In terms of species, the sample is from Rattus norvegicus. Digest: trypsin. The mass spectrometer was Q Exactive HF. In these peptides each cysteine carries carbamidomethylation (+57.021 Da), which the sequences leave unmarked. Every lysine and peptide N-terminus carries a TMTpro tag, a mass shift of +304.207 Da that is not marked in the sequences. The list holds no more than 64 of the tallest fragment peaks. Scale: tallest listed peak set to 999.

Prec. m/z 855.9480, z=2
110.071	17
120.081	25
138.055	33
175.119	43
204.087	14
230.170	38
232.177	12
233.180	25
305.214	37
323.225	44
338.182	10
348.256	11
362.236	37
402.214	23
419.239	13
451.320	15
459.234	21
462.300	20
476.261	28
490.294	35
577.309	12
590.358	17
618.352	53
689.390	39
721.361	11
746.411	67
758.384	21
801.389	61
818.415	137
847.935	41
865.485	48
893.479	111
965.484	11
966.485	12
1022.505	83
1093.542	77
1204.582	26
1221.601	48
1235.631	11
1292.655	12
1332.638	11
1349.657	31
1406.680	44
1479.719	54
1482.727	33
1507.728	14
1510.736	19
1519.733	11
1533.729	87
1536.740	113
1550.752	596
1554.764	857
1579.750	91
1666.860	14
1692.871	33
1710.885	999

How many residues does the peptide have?
Residues: 14.

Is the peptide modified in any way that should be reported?
No.

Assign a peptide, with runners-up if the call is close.
GQQAGFPGSTGPFR
Assignment confidence: 99%

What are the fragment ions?
m/z 120.08: Imm-F
m/z 175.12: y1
m/z 305.21: cleaved tag
m/z 362.24: b1
m/z 402.21: y3-NH3
m/z 419.24: y3
m/z 459.23: y4-NH3
m/z 462.30: a2
m/z 476.26: y4
m/z 490.29: b2
m/z 577.31: y5
m/z 590.36: a3
m/z 618.35: b3
m/z 689.39: b4
m/z 721.36: y7
m/z 746.41: b5
m/z 801.39: y8-NH3
m/z 818.42: y8
m/z 865.49: a6
m/z 893.48: b6
m/z 965.48: y9
m/z 966.49: y9 M+1
m/z 1022.51: y10
m/z 1093.54: y11
m/z 1204.58: y12-NH3
m/z 1221.60: y12
m/z 1235.63: b10
m/z 1292.66: b11
m/z 1332.64: y13-NH3
m/z 1349.66: y13
m/z 1710.89: precursor

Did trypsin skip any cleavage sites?
Missed sites: 0.

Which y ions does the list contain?
y1, y3, y4, y5, y7, y8, y9, y10, y11, y12 and y13.